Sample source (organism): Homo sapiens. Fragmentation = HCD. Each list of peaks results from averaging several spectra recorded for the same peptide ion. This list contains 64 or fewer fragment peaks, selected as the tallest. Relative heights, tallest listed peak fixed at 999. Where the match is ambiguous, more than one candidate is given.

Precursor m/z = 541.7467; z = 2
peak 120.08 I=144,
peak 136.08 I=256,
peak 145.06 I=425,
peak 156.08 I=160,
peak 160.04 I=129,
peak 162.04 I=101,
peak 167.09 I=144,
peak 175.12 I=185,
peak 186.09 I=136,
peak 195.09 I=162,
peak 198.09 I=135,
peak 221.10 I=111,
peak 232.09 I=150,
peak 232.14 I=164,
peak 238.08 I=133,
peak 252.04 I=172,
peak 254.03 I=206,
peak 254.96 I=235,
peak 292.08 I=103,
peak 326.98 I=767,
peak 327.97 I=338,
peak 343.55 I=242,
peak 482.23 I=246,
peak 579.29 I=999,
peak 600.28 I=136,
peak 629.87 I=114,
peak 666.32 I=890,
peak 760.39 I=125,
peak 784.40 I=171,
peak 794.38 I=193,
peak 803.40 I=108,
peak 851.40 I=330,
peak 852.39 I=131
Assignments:
y1 175.12
y2 232.14
y4 482.23
y5 579.29
y6 666.32
y7 794.38
y8 851.40
b2 145.06
b3 232.09
internal GQ 186.09
immonium Y 136.08
Matches:
  SGSGQSPSYGR (0.99)
Monoisotopic mass: 1081.4789 Da
Matched intensity: 49%
Bond coverage: 8 of 10
Source protein: Hornerin (HRNR, Q86YZ3)
Order not fixed by the main ion series: S1-G2, S8-Y9